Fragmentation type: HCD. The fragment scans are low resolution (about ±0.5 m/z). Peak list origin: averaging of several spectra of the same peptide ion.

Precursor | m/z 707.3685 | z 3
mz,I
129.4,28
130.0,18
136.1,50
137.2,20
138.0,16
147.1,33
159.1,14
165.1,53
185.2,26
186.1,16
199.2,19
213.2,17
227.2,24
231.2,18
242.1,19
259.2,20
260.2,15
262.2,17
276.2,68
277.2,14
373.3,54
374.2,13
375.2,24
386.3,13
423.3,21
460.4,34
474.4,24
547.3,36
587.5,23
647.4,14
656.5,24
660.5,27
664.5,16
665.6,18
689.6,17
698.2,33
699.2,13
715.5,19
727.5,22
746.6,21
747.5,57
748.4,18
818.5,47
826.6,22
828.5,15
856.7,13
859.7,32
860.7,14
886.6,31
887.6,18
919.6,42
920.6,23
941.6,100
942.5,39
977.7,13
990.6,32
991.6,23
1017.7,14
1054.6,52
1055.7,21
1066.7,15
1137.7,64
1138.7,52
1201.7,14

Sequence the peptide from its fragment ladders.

Precursor m/z = 707.3685, charge = 3+, neutral mass = 2119.084 Da.

The y ladder begins at 19.018 (water plus a proton) and is read from the C-terminus:
y1 147.1: +128.1 = K/Q
y2 276.2: +129.1 = E
y3 373.3: +97.1 = P
y4 460.4: +87.1 = S
y5 547.3: +86.9 = S
y6 660.5: +113.2 = L/I
y7 747.5: +87.0 = S
y8 818.5: +71.0 = A
y9 919.6: +101.1 = T
y10 1066.7: +147.1 = F
MH+ minus the last y ion: 1053.4 = residues left unassigned

Beginning at a proton (1.007), read the b ions from the N-terminus:
b2 227.2: +226.2 = a gap that fits E + P, or L/I + L/I (order open)
b(n) 656.5: +429.3 = residues left unassigned
b(n) 727.5: +71.0 = A
b(n) 826.6: +99.1 = V
b(n) 941.6: +115.0 = D
b(n) 1054.6: +113.0 = L/I
b(n) 1201.7: +147.1 = F

Sequence with mass gaps: (226.2 Da)(429.3 Da)AVDLFTASLSSPE(K/Q). L is written for L/I.

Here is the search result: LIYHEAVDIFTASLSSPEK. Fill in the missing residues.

LI accounts for the 226.2 gap (calc. 226.168).
YHE accounts for the 429.3 gap (calc. 429.165).
Whole peptide: calculated 2119.084 Da, measured 2119.084.

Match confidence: confident
Explained peaks: 941.6 b8, 276.2 y2, 747.5 y7, 373.3 y3, 1054.6 b9, 136.1 imm(Y), 818.5 y8, 919.6 y9, 942.5 b8 isotope, 547.3 y5, 460.4 y4, 147.1 y1, 660.5 y6, 656.5 b5, 227.2 b2, 920.6 y9 isotope, 727.5 b6, 826.6 b7, 1055.7 b9 isotope, 259.2 y2-NH3, 199.2 a2, 748.4 y7 isotope, 1066.7 y10, 1201.7 b10, 374.2 y3 isotope